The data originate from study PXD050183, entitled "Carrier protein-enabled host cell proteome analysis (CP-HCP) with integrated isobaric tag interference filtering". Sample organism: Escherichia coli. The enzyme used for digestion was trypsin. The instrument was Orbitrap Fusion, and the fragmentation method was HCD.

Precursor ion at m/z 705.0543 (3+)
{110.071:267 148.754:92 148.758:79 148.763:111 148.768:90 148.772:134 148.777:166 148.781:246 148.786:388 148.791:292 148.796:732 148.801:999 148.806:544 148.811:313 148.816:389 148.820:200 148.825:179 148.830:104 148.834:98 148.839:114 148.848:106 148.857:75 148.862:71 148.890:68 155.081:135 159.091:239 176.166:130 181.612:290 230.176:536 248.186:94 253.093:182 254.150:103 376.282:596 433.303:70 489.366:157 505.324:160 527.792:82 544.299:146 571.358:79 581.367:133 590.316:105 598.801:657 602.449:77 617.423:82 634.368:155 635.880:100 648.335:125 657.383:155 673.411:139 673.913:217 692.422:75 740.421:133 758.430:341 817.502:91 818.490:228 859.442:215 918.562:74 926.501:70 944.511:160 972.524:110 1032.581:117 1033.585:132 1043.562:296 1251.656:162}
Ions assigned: 376.282 y1+ +K[+229.1629], 505.324 y2+ +E, 634.368 y3+ +E, 818.490 y5+ +LA, 1032.581 y7+ +DV, 544.299 b3+ +[+229.1629]-ANE, 657.383 b4+ +L, 758.430 b5+ +T, 944.511 b6+ +W, 598.801 b8++ +HD, 648.335 b9++ +V, 740.421 b5-H2O+, 926.501 b6-H2O+, 110.071 immonium H, 159.091 immonium W, 1033.585 y7+ M+1
Candidates:
1. [+229.1629]-ANELTWHDVLAEEK[+229.1629] 99%
Molecular formula: C89[13C]8H151N21[15N]2O29; Precursor mass error: +7.3 ppm; Cleavages seen: 10 of 13; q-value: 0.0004; From protein: Uracil-DNA glycosylase (ung, Q8X444); Residues: 2-15; Organism: Escherichia coli